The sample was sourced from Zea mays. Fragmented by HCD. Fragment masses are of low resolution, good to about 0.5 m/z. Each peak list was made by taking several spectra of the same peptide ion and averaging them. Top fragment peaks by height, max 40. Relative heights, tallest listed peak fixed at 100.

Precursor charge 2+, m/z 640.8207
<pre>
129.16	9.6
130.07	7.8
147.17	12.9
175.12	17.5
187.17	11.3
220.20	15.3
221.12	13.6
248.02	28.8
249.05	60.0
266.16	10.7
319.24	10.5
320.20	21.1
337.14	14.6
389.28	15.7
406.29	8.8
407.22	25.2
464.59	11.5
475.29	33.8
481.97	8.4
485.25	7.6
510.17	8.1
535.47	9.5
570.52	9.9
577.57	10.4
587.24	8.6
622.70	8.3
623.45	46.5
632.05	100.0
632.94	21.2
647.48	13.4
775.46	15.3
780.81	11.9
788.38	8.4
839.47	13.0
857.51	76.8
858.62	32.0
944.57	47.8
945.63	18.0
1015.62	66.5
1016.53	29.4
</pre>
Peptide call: QHASPLGDATQR
Chance of being right: 0.99
Other possibilities: none
PTMs: none
Peak assignments:
p-18^2: 632.05
y8: 857.51
y10: 1015.62
y9: 944.57
y4: 475.29
y8 M+1: 858.62
y10 M+1: 1016.53
b4-17: 407.22
b3-17: 320.20
y9 M+1: 945.63
y1: 175.12
b3: 337.14
y6: 647.48
y8-18: 839.47
b2: 266.16
b3-18: 319.24
b4-18: 406.29
b8-18: 788.38